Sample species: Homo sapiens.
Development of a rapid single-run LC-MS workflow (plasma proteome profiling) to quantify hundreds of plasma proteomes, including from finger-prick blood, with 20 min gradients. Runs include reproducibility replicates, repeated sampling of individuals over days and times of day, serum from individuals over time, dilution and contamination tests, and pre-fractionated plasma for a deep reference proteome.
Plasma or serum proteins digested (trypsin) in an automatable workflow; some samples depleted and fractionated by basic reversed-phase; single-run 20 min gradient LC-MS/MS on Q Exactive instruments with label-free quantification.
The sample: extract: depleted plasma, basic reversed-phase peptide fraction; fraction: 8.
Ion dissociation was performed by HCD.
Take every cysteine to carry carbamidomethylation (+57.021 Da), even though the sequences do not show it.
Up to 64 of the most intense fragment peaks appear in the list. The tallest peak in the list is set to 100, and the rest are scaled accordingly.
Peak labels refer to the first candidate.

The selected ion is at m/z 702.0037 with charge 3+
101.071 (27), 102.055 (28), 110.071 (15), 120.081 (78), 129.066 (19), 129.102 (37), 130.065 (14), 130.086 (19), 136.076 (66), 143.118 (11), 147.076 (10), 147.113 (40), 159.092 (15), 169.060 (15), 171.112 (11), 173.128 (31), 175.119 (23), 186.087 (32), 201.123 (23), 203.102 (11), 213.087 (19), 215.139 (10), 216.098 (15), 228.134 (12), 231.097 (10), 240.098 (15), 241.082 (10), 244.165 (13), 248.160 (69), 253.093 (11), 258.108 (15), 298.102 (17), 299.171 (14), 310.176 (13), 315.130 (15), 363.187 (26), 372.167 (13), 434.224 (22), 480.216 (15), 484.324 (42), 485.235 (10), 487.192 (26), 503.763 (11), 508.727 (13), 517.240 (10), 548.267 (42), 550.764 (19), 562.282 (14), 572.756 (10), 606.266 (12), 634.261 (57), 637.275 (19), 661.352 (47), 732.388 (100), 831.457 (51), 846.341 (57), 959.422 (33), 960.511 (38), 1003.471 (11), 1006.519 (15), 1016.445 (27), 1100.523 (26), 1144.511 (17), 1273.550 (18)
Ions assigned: 147.113 -> y1 | 248.160 -> y2 | 363.187 -> y3 | 434.224 -> y4 | 548.267 -> y5 | 661.352 -> y6 | 732.388 -> y7 | 831.457 -> y8 | 372.167 -> b3 | 487.192 -> b4 | 634.261 -> b5 | 846.341 -> b7 | 959.422 -> b8 | 480.216 -> b8 2+ | 1016.445 -> b9 | 508.727 -> b9 2+ | 1144.511 -> b10 | 572.756 -> b10 2+ | 1273.550 -> b11 | 637.275 -> b11 2+ | 129.102 -> y1-H2O | 130.086 -> y1-NH3 | 606.266 -> a5 | 143.118 -> internal-LG-CO | 171.112 -> internal-LG | 186.087 -> internal-GQ | 213.087 -> internal-PD | 228.134 -> internal-LN | 240.098 -> internal-QE-H2O | 253.093 -> internal-HD | 258.108 -> internal-QE | 299.171 -> internal-LGQ | 315.130 -> internal-GQE | 101.071 -> imm. Q | 102.055 -> imm. E | 110.071 -> imm. H | 120.081 -> imm. F
Proposed peptides:
- SFHDFPDLGQEVALNAN(+0.98)TK - near certain, 99%
PTMs: deamidation on N17; Molecular formula: C93H138N24O32; Calculated monoisotopic mass: 2102.9909 Da; Error: -0.8 ppm; Matched intensity: 68%; Bond coverage: 15 of 18; Protein's organism: Homo sapiens; Precursor neutral mass: 2102.989 Da; Order not shown by the fragments: S1-H3, P6-D7